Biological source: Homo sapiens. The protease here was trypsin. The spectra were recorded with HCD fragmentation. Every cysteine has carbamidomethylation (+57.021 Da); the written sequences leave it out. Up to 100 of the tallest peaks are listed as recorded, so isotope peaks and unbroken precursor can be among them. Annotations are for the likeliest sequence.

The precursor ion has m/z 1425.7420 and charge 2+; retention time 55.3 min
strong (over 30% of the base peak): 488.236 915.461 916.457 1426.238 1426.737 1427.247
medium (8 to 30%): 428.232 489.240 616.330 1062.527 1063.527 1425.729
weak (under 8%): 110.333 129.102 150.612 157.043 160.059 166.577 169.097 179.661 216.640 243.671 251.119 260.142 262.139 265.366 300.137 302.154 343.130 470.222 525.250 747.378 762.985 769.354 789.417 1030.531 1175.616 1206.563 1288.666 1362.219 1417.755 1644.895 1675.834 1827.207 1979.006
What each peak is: 262.14 -> y2, 488.24 -> y4, 616.33 -> y5, 747.38 -> y6, 915.46 -> y8, 1062.53 -> y9, 1175.62 -> y10, 1644.90 -> y14, 302.15 -> b3, 1206.56 -> b11, 129.10 -> y1-H2O, 470.22 -> y4-H2O, 169.10 -> PA internal, 260.14 -> MK internal, 300.14 -> PAM internal, 428.23 -> PAMK internal, 489.24 -> y4 isotope, 916.46 -> y8 isotope, 1063.53 -> y9 isotope
Shortlist: {"VAMFLTDSNNIKEVLLFPAMKPEDK": "90%"}
Mods: none
Precursor mass error: -0.4 ppm
Observed mass: 2849.469 Da